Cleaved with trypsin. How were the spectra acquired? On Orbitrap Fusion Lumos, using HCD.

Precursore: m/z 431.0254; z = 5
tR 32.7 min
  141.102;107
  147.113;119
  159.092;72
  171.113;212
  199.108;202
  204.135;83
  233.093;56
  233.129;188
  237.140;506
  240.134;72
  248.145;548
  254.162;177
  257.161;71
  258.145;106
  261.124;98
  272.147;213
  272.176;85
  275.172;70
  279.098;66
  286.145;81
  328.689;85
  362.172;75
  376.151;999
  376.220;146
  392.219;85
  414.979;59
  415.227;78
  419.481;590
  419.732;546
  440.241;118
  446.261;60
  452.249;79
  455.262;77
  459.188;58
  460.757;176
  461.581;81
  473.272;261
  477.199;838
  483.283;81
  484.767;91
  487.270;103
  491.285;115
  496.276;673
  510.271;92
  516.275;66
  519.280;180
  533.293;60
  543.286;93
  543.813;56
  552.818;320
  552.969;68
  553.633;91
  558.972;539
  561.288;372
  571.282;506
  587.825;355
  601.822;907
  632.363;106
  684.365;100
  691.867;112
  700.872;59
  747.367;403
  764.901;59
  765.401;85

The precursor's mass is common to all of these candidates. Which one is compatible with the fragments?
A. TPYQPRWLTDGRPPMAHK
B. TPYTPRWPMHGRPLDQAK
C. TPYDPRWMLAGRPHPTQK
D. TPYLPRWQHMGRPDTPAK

Answer: C
Tally of matched b and y ions: 3 for A, 3 for B, 12 for C and 3 for D.

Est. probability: 0.99
Fragment ions: 147.113 is y1 | 159.092 is imm. W | 171.113 is a2 | 199.108 is b2 | 237.140 is y4++ | 257.161 is y2-H2O | 258.145 is y2-NH3 | 275.172 is y2 | 362.172 is b3 | 376.151 is int PYD | 376.220 is y3 | 440.241 is int PRW | 452.249 is y8-NH3++ | 455.262 is y4-H2O | 459.188 is b4-H2O | 460.757 is y8++ | 473.272 is y4 | 477.199 is b4 | 487.270 is y9-H2O++ | 496.276 is y9++ | 543.813 is y10-H2O++ | 552.818 is y10++ | 558.972 is y14+++ | 571.282 is int PRWM | 684.365 is int PRWML